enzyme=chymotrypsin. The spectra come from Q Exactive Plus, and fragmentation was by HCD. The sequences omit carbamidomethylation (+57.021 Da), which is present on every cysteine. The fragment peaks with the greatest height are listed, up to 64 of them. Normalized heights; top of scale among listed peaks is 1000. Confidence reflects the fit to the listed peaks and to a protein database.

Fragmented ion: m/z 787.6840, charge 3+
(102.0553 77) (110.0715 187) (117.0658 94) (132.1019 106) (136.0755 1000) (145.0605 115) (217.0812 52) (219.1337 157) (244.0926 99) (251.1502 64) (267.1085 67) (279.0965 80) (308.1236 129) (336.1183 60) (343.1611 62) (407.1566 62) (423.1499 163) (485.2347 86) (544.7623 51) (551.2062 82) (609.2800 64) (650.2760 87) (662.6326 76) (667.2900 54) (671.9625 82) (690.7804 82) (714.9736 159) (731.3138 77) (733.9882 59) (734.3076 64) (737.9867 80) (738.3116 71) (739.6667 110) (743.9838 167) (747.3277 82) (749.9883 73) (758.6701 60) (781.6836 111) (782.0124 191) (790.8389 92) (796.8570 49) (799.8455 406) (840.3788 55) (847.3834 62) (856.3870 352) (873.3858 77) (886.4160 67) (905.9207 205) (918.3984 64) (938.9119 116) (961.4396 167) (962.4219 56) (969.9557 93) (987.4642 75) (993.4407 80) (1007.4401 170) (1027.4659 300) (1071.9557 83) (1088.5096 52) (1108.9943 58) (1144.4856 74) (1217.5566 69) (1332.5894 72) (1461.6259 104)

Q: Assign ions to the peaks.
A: 132.1019 y1+ +L | 219.1337 y2+ +S | 485.2347 y4+ +HE | 886.4160 y7+ +NRM | 987.4642 y8+ +T | 1088.5096 y9+ +T | 544.7623 y9++ | 1217.5566 y10+ +E | 609.2800 y10++ | 1332.5894 y11+ +D | 1461.6259 y12+ +E | 731.3138 y12++ | 799.8455 y13++ +H | 856.3870 y14++ +L | 905.9207 y15++ +V | 969.9557 y16++ +Q | 1027.4659 y17++ +D | 1108.9943 y18++ +Y | 739.6667 y18+++ | 758.6701 y19+++ +G | 145.0605 b2+ +SG | 308.1236 b3+ +Y | 423.1499 b4+ +D | 551.2062 b5+ +Q | 650.2760 b6+ +V | 1144.4856 b10+ | 738.3116 b13++ +ETT | 873.3858 b15++ +NR | 938.9119 b16++ +M | 1007.4401 b17++ +H | 1071.9557 b18++ +E | 790.8389 y13-H2O++ | 847.3834 y14-H2O++ | 961.4396 y16-NH3++ | 117.0658 a2+ | 781.6836 prec-H2O+++ | 782.0124 prec-NH3+++ | 217.0812 ES internal | 244.0926 DQ internal | 251.1502 LH internal | 267.1085 HE internal | 279.0965 YD internal | 336.1183 GYD internal | 343.1611 DQV internal | 407.1566 YDQ internal | 102.0553 Imm-E | 110.0715 Imm-H | 136.0755 Imm-Y

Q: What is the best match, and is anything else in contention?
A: {"SGYDQVLHEDETTNRMHESL": "99%"}